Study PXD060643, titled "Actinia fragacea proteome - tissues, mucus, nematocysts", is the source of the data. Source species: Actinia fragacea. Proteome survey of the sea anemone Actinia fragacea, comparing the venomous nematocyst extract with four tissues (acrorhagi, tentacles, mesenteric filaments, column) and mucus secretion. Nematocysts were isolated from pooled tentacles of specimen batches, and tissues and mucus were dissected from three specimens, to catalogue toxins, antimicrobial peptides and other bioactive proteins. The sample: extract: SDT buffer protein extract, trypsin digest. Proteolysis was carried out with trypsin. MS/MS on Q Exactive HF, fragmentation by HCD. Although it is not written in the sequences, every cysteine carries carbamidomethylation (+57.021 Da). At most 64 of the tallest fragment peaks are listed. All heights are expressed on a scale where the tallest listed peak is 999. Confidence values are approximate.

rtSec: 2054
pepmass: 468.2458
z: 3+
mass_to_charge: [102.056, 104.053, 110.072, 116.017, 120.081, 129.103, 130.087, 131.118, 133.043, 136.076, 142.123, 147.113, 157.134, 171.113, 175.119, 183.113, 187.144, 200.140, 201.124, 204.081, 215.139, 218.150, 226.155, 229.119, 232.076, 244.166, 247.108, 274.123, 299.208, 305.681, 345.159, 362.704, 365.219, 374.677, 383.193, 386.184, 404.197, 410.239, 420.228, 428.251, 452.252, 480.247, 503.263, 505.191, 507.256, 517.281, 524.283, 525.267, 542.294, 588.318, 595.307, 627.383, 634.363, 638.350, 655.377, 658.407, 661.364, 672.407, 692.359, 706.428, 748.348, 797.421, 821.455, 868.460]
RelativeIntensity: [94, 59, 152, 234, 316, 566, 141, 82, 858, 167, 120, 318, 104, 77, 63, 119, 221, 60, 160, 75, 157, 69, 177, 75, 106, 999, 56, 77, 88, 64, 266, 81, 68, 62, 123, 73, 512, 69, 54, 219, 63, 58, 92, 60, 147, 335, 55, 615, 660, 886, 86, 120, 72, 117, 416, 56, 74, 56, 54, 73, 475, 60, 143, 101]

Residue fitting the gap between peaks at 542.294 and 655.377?
Delta = 113.083; match: leucine or isoleucine (L/I) (residue mass 113.084).

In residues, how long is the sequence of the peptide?
Residue count: 12.

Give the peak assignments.
y2 (244.166), y5 (588.318), Imm-C(cam) (133.043), b5 (542.294), b5-NH3 (525.267), y1-H2O (129.103), y3 (404.197), y6 (748.348), b6 (655.377), y4 (517.281), y1 (147.113), internal LCA (345.159), b4 (428.251), y2-H2O (226.155), y1-NH3 (130.087), a6 (627.383), b6-NH3 (638.350), internal CA (232.076), Imm-E (102.056), b3 (299.208), internal LC (274.123), internal GL (171.113), internal CA-CO (204.081), y3-H2O (386.184), b4-H2O (410.239), y6^2+ (374.677), internal CALC (505.191), b5-H2O (524.283)

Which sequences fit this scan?
#1 KGLENLCALCPK | 99%

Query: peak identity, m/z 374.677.
The ion y6^2+ accounts for m/z 374.677: the last 6 residues (CALCPK), charge 2+.

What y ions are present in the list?
y1, y2, y3, y4, y5 and y6.

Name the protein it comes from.
Melanotransferrin-like (LOC116303713, A0A6P8IS45, Actinia tenebrosa), residues 186 to 197.